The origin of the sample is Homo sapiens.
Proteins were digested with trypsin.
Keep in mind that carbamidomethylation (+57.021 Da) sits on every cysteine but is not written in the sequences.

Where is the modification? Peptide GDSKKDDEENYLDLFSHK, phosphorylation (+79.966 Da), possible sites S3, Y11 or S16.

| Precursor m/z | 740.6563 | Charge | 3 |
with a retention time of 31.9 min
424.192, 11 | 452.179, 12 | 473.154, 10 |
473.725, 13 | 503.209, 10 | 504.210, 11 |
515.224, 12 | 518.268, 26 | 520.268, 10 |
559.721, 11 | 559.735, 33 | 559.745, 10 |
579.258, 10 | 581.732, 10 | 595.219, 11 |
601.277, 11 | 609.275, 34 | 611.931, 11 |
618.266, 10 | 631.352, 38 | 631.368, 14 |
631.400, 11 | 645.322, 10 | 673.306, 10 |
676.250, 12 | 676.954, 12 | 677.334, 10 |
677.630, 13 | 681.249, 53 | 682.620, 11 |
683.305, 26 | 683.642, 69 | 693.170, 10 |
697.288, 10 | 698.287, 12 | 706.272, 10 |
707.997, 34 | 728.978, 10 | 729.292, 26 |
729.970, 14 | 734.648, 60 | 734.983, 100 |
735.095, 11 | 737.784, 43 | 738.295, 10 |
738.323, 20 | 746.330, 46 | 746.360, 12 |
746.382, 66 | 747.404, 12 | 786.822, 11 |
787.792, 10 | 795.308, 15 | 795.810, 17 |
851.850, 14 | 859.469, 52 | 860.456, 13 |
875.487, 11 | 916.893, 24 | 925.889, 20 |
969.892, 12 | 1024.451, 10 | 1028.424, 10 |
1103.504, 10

Fits Y11, not S16: b11^2 at 681.249, y6 at 746.382 and y7 at 859.469. Modification at Y11 explains b10^2 at 559.735, y10^2 at 673.306 and y14^2 at 916.893; modification at S3 does not. The site is Y11, that is, GDSKKDDEENY(+79.97)LDLFSHK.

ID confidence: confident
Annotation: 734.983 -> p-NH3^3, 746.382 -> y6, 734.648 -> p-H2O^3, 681.249 -> b11^2, 859.469 -> y7, 746.330 -> b7, 737.784 -> b12^2, 631.352 -> y5, 707.997 -> p-H3PO4^3, 559.735 -> b10^2, 683.305 -> y16^3, 729.292 -> b7-NH3, 518.268 -> y4, 916.893 -> y14^2, 795.810 -> b13^2 13C, 795.308 -> b13^2, 851.850 -> b14^2, 786.822 -> y12-NH3^2, 1024.451 -> y16^2, 673.306 -> y10^2, 1028.424 -> b17-H2O^2